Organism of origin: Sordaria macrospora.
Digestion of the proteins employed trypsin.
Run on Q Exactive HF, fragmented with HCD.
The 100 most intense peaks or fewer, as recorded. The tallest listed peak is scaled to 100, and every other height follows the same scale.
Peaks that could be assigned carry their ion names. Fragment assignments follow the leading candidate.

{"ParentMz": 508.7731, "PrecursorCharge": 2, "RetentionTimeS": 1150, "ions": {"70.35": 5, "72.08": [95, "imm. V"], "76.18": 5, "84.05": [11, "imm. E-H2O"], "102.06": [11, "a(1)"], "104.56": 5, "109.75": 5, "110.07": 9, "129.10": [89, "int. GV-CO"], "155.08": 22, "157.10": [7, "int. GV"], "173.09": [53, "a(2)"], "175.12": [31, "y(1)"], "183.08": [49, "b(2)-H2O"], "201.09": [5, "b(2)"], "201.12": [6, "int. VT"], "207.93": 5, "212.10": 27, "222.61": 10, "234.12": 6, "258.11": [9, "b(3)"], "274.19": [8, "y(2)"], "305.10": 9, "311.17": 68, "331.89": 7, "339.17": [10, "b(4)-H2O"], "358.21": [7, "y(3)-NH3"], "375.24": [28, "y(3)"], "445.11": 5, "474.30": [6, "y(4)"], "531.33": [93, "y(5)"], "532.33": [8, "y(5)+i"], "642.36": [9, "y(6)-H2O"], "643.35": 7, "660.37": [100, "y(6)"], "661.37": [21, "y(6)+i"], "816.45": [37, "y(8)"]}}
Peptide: EAGVEGVTVR, 0.99
Modified residues: none
Molecular formula: C42H73N13O16
Theoretical neutral mass: 1015.5298 Da
Precursor error: +1.8 ppm
Intensity explained: 78%
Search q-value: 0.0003
From protein: S-formylglutathione hydrolase (SMACR_02251, A0A8S8ZJR2)
Protein's organism: Sordaria macrospora
Observed mass: 1015.532 Da